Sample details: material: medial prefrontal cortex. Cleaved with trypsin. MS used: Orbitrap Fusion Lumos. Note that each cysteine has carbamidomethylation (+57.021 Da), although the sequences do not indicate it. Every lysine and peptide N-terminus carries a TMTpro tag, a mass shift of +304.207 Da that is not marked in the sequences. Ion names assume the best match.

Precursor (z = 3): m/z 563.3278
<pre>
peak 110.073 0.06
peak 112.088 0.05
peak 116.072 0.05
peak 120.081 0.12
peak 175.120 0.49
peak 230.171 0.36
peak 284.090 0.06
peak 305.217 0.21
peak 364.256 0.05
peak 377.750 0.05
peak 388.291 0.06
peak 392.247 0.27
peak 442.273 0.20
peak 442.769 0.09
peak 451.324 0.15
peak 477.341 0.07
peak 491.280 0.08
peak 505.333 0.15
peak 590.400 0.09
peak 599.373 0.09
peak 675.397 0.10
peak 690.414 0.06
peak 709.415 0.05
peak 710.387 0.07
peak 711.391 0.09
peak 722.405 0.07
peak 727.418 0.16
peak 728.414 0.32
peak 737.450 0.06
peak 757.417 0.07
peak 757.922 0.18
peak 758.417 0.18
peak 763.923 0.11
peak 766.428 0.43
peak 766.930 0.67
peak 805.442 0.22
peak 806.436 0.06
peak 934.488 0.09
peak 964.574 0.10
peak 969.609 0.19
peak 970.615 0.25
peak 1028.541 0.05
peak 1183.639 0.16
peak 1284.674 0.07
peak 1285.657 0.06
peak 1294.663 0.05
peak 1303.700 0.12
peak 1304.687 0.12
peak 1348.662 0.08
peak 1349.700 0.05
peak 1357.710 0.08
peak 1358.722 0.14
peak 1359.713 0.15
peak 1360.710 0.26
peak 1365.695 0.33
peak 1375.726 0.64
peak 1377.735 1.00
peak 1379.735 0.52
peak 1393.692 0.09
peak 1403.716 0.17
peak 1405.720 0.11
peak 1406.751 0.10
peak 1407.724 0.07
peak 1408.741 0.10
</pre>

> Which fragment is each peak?
175.12 (y1 +R); 377.75 (y3^2 +FK); 442.27 (y4^2 +E); 1183.64 (y7 +GQD); 392.25 (b1 +S); 505.33 (b2 +I); 690.41 (b4 +GQ); 805.44 (b5 +D); 934.49 (b6 +E); 590.40 (y2-NH3); 364.26 (a1); 477.34 (a2); 112.09 (imm(R-NH3)); 120.08 (imm(F)); 305.22 (cleaved tag)

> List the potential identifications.
SIGQDEFKR [99%]